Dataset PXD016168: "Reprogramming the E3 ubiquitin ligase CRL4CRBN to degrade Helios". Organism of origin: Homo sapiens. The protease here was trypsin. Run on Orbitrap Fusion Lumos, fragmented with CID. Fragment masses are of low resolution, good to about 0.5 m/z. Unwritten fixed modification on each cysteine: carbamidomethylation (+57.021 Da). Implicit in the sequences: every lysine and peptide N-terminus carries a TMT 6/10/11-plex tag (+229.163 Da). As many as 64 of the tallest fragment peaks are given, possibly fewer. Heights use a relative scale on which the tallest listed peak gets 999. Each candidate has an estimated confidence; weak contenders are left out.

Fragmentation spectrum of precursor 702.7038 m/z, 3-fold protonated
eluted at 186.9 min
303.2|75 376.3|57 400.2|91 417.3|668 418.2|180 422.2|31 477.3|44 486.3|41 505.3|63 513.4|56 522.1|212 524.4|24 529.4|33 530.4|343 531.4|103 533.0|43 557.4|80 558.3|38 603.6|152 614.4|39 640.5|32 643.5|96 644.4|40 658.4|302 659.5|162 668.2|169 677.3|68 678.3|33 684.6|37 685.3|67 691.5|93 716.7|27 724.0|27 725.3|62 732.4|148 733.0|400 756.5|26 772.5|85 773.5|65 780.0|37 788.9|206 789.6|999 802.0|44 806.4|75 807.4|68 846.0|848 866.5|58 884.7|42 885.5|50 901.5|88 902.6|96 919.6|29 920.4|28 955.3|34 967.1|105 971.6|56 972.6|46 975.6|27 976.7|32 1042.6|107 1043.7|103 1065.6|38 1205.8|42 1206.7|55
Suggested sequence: DVLTPSEAYEELLNQR (confident)
Modified residues: only the fixed ones; Molecular formula: C89[13C]4H149N22[15N]O32; Precursor error: +2.5 ppm; Bond coverage: 10 of 15; Organism: Homo sapiens; Observed mass: 2105.090 Da; Stretches of unproven order: D1-L3, P5-E7, Q15-R16
Interpreted peaks:
303.2 → y2
400.2 → y3-NH3
417.3 → y3
418.2 → y3 M+1
522.1 → b8++
529.4 → a3
530.4 → y4
531.4 → y4 M+1
533.0 → y8++
557.4 → b3
558.3 → b3 M+1
603.6 → b9++
640.5 → b4-H2O
643.5 → y5
644.4 → y5 M+1
658.4 → b4
659.5 → b4 M+1
668.2 → b10++
732.4 → b11++
772.5 → y6
780.0 → b12-H2O++
788.9 → b12++
901.5 → y7
902.6 → b14++
971.6 → b7
1042.6 → b8
1205.8 → b9